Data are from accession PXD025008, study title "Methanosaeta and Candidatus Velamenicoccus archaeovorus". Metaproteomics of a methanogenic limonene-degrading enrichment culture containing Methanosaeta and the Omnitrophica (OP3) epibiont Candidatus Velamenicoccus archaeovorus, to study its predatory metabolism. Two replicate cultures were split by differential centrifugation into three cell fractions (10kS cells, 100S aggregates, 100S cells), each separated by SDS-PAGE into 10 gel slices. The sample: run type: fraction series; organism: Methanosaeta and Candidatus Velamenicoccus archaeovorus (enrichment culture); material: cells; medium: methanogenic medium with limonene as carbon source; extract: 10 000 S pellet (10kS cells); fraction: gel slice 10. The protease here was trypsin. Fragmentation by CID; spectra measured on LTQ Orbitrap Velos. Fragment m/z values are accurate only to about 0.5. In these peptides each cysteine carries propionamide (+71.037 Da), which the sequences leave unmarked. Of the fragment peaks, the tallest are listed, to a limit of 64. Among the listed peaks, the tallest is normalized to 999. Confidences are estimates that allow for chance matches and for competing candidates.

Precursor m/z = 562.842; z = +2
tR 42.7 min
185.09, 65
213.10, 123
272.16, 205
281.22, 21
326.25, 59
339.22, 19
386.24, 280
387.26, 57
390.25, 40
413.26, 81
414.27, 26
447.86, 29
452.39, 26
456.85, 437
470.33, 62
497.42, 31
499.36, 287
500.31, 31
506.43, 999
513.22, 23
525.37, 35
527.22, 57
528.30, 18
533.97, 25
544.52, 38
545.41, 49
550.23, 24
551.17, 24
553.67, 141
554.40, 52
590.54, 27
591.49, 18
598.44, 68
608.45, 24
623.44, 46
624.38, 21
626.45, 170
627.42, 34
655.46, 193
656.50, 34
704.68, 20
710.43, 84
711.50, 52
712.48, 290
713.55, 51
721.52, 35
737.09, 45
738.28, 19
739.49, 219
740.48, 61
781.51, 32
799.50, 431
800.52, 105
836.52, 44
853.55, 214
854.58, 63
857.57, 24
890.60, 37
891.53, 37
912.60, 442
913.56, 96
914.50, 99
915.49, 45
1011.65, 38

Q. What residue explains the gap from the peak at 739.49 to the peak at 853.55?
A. For a gap of 114.06, the match is asparagine (N), with residue mass 114.04.

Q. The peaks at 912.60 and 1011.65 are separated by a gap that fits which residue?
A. For a gap of 99.05, the match is valine (V), with residue mass 99.07.

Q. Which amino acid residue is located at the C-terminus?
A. It is arginine (R).

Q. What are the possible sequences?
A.
* LVISGGVLNPR (99%)

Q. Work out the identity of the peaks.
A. 506.43 (y10++), 912.60 (y9), 456.85 (y9++), 799.50 (y8), 712.48 (y7), 499.36 (y4), 386.24 (y3), 739.49 (b8), 853.55 (b9), 272.16 (y2), 655.46 (y6), 626.45 (b7), 553.67 (parent-H2O++), 213.10 (b2), 800.52 (y8 isotope), 913.56 (y9 isotope), 413.26 (b4), 854.58 (b9 isotope), 470.33 (b5), 740.48 (b8 isotope), 326.25 (b3), 527.22 (b6), 387.26 (y3 isotope), 713.55 (y7 isotope), 836.52 (b9-NH3), 1011.65 (y10), 721.52 (b8-H2O), 656.50 (y6 isotope), 627.42 (b7 isotope), 781.51 (y8-H2O), 500.31 (y4 isotope), 414.27 (b4 isotope), 452.39 (b5-H2O), 608.45 (b7-H2O), 528.30 (b6 isotope)

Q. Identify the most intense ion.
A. The ion observed at m/z 506.43 is y10++. It represents the last 10 residues (VISGGVLNPR), charge 2+.